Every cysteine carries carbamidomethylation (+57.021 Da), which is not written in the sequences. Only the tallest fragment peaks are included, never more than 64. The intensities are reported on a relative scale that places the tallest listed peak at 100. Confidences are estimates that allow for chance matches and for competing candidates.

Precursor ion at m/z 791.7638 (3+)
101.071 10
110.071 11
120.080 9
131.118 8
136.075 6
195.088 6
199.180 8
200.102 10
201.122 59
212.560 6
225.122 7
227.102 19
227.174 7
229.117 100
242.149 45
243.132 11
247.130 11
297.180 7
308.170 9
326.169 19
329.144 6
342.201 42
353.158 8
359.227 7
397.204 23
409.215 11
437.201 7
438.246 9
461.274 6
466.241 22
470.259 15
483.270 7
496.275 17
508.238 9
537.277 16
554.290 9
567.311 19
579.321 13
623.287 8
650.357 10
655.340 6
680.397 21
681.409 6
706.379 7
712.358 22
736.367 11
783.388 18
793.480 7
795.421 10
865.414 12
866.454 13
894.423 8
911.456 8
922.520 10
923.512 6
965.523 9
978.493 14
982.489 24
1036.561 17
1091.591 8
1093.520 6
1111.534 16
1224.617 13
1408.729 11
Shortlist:
* DLLQPEVAVALLEAQAGTGHIID | 0.99
Calculated mass: 2372.2587 Da
Error: +4.6 ppm
Intensity explained: 72%
Bonds covered: 17 of 22
Neutral mass: 2372.270 Da
Residues whose order the peaks leave open: D1-L2, E6-V7, G19-I21, I22-D23
Fragment assignments: 247.13 y2, 554.29 y5, 655.34 y6, 712.36 y7, 783.39 y8, 911.46 y9, 982.49 y10, 1111.53 y11, 1224.62 y12, 1408.73 y14, 229.12 b2, 342.20 b3, 470.26 b4, 567.31 b5, 795.42 b7, 866.45 b8, 965.52 b9, 1036.56 b10, 894.42 y9-NH3, 1093.52 y11-H2O, 201.12 a2, 195.09 int GH, 199.18 int LL-CO, 200.10 int AQ, 225.12 int LE-H2O, 227.10 int PE, 227.17 int LL, 242.15 int LQ, 243.13 int LE, 308.17 int GHI, 326.17 int PEV, 329.14 int EAQ, 353.16 int GTGH, 397.20 int PEVA, 409.22 int TGHI, 496.28 int PEVAV, 101.07 imm(Q), 110.07 imm(H)

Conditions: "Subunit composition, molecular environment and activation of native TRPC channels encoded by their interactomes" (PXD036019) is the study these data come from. The study's record names Mus musculus and Rattus norvegicus. Brain plasma membrane-enriched fractions solubilised in ComplexioLyte CL-47 or CL-91; anti-TRPC antibody affinity purification on Dynabeads; SDS-PAGE, lanes split at 50 kDa, in-gel tryptic digest; nanoLC C18, positive-mode DDA on LTQ Orbitrap XL or Q Exactive HF-X. Experimental condition: material: brain plasma membrane-enriched fraction; genotype: TRPC1 knockout; treatment: affinity purification with anti-TRPC1 antibodies (1A+1B); extract: solubilised in ComplexioLyte CL-91. The proteins had been digested by trypsin.